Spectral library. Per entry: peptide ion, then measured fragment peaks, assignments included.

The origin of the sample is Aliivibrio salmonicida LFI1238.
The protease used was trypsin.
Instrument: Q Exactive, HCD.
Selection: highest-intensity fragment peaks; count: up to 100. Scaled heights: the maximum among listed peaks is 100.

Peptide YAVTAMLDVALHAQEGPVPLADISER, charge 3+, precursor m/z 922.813
197.129 8 internal PV
201.123 17 internal VT
207.113 58 a2
209.103 7 internal HA
211.144 7 internal PL
212.103 9
213.160 7
215.103 6 internal DV
215.139 8
226.119 5
229.118 6 internal LD
233.129 7
235.108 100 b2
243.134 7
244.093 5
245.131 6 internal ML
251.151 7 internal LH
254.150 15 internal GPV
261.123 7
261.159 5
272.160 11 internal AVT
286.140 5 internal DVA
289.154 7
304.133 7 internal TAM
318.145 7
322.188 9 internal ALH
325.187 8
328.187 5 internal LDV
334.176 16 b3
336.156 11
339.203 5
343.197 8 internal AVTA
357.159 5
360.158 7 internal MLD
389.181 14
391.194 10 y3
397.208 7 internal PLAD
399.225 5 internal LDVA
407.193 11
417.214 13 b4-18
435.223 8 b4
450.744 13 y8(2+)
466.204 6 internal HAQE
488.251 9 b5-18
504.278 42 y4
506.261 6 b5
551.258 8
590.327 6
601.348 6
607.321 5
619.304 13 y5
637.302 6 b6
657.891 6
664.340 5
690.342 17 y6
702.349 5
714.432 5
758.413 9
779.370 9
779.952 14
803.432 7 y7
809.915 17 y15(2+)
836.496 7
845.449 6
851.444 7
864.421 5
865.415 5 b8
866.452 5 y16(2+)
866.956 6 y16(2+) isotope
878.437 17
900.479 70 y8
932.480 16
951.513 11 y18(2+)
952.503 9
979.505 6
991.524 5
1005.470 6
1009.025 17 y19(2+)
1045.563 13
1065.566 18 y20(2+)
1096.604 19 y10
1122.581 5 y21-17(2+)
1131.084 15 y21(2+)
1153.624 45 y11
1166.600 16 y22(2+)
1203.675 8
1209.552 12
1217.129 16 y23(2+)
1266.672 7 y24(2+)
1280.626 6
1281.624 7
1282.666 19 y12
1322.641 8
1334.659 9
1392.708 5 y13-18
1393.697 10 y13-17
1410.723 21 y13
1481.763 35 y14
1618.820 24 y15
1731.896 7 y16
Probability: 0.99

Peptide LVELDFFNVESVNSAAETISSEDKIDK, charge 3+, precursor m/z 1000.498
211.144 41
213.160 100 b2
214.119 14
215.139 31
225.123 18
226.119 7
229.118 25
235.108 15
243.134 9
244.129 7 y2-18
262.119 21
262.140 18 y2
263.103 15
267.149 7
268.165 8
294.181 17
295.144 9
298.140 9
304.162 12
312.192 45
340.151 30 internal ELD-18
342.202 67 b3
343.161 12 internal NVE
358.160 21 internal ELD
361.187 8 internal FNV
375.224 15 y3
376.187 15 internal LDF
381.213 8
399.224 8
409.186 13 internal FFN
410.170 10 internal DFF
412.183 11
455.287 7 b4
457.229 9 internal VELD
459.224 9
487.220 12
503.319 25 y4
504.278 7
505.230 7 internal ELDF
510.256 17
528.267 24
570.314 12 b5
601.331 98
618.349 13 y5
623.281 9
660.319 10
714.348 11
714.413 74
747.385 8 y6
775.349 8
804.392 7 y15(2+)
829.442 39
834.419 19 y7
842.407 11
843.408 11
847.393 7
883.959 17
892.466 21
892.967 57
897.439 9 y17(2+)
921.453 57 y8
942.527 34
952.961 8 y18-18(2+)
956.495 7
961.964 14 y18(2+)
963.482 7
1011.496 11 y19(2+)
1034.538 20 y9
1053.579 8
1068.520 17 y20(2+)
1070.599 29
1071.602 31
1135.583 35 y10
1142.055 11 y21(2+)
1142.556 23 y21(2+) isotope
1184.610 8
1207.574 7
1215.592 10 y22(2+)
1256.665 44
1257.667 51
1264.627 25 y11
1273.101 7 y23(2+)
1273.602 13 y23(2+) isotope
1330.148 8
1335.665 41 y12
1385.703 16
1386.711 19
1406.702 21 y13
1472.737 20
1473.741 39
1493.733 21 y14
1573.787 20
1574.790 39
1590.753 9 y15-17
1607.777 37 y15
1706.851 10 y16
1783.928 8
1784.929 26
1793.881 17 y17
1922.922 15 y18
Probability: 0.99

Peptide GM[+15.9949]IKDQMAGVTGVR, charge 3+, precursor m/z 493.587
104.053 30 immonium M
110.072 10
112.087 4 immonium R-17
113.071 6
115.087 8
120.081 10
124.039 14
129.066 20
129.102 100
130.086 10
136.076 27
141.066 4 b2-64
141.102 4
143.082 3
143.118 6
147.113 16
155.081 15
157.097 4
158.092 7 y1-17
159.076 4
166.086 5
169.097 3
171.113 5
171.149 5
173.128 33
175.119 45 y1
183.113 4
185.165 40
188.038 9
197.129 4
197.164 6
200.103 21
201.123 17
205.064 14 b2
213.160 17
215.139 4
226.118 9
235.144 9
239.114 4
240.134 4 internal GVT-18
242.186 7
243.145 3
244.093 4
244.129 6
249.160 7
257.161 4 y2-17
258.144 5 internal GVT
270.181 4
285.672 4 y6-18(2+)
290.145 8
314.182 5 y3-17
315.165 3 internal GVTG
318.147 4 b3
331.208 16 y3
336.654 3 b6-17(2+)
340.690 3
345.213 20
364.176 4
372.689 10
383.229 3
392.695 3
415.228 4 y4-17
432.256 39 y4
443.752 4
447.267 3
485.304 3
520.286 14
531.325 6 y5
534.265 5
537.277 7
572.341 7
576.826 6
578.296 3
582.798 4
588.347 45 y6
596.828 3
605.298 3
605.339 27
620.312 3
621.317 3
632.337 5
632.834 7
640.857 16
643.377 6
646.352 5
659.383 23 y7
676.377 5
685.314 4
689.328 13 b6
704.884 5
710.354 5
718.382 4
720.386 6
745.444 14
758.405 8
784.384 4
790.421 3 y8
820.367 3 b7
858.529 4
948.424 3 b9
Probability: 0.99